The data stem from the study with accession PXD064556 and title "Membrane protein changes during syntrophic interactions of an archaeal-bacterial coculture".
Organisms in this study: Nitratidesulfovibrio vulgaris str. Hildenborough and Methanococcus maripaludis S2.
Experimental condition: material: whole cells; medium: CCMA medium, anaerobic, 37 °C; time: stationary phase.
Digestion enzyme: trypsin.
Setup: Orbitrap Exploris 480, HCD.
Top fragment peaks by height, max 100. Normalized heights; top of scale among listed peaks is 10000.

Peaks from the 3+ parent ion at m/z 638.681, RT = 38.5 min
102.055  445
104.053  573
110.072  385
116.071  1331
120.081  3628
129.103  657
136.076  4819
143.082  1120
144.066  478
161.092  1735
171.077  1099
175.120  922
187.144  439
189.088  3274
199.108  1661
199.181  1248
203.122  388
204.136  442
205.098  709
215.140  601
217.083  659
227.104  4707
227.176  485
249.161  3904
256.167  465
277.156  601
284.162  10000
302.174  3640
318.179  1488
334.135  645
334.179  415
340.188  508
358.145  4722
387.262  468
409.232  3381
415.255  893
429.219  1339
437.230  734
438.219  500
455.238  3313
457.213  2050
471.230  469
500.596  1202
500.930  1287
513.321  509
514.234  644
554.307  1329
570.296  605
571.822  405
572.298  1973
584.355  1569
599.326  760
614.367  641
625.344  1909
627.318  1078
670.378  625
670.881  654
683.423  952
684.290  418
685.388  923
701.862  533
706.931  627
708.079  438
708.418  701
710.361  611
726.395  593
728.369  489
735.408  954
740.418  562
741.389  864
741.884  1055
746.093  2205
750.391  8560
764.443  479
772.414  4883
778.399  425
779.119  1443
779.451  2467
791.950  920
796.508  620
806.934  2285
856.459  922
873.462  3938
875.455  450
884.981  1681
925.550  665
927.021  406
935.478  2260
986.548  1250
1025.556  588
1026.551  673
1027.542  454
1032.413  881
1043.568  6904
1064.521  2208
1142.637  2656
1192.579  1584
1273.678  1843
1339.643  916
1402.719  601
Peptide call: STILPEMVGLTFAVHNGK (prob. 99%)
Mods: none
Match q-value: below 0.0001
Protein: Small ribosomal subunit protein uS19 (rpsS, Q72CH6)
Position in protein: 38-55
Precursor neutral mass: 1913.021 Da
Peak annotations:
284.162,b3-H2O
750.391,y14(2+)
1043.568,y10
772.414,y7
358.145,internal-PEM
227.104,internal-PE
873.462,y8
302.174,b3
120.081,F immonium
455.238,y4
189.088,b2
1142.637,y11
806.934,y15(2+)
457.213,internal-PEMV
625.344,y6
1273.678,y12
161.092,a2
199.108,internal-PE-CO
318.179,y3
554.307,y5
986.548,y9
199.181,internal-IL-CO
171.077,b2-H2O
627.318,internal-PEMVGL
741.884,y14-NH3(2+)
415.255,b4
741.389,y14-H2O(2+)
437.230,y8(2+)
1026.551,y10-NH3
129.103,y1-H2O
514.234,internal-PEMVG
215.140,internal-TI
1402.719,y13
1025.556,y10-H2O
104.053,M immonium
701.862,y13(2+)
340.188,internal-LPE
227.176,internal-IL
471.230,internal-LPEM
387.262,a4
875.455,b17-H2O(2+)
102.055,E immonium
204.136,y2
187.144,internal-TI-CO
571.822,y11(2+)
110.072,H immonium
Likely also present: YIGMLFQEYSLYPHR, 3+, precursor 639.65. Ions: y1 175.120, b2 277.156, b3 334.179, y3 409.232, y4 572.298, y7 935.478, y8 1064.521, y9 1192.579, y10 1339.643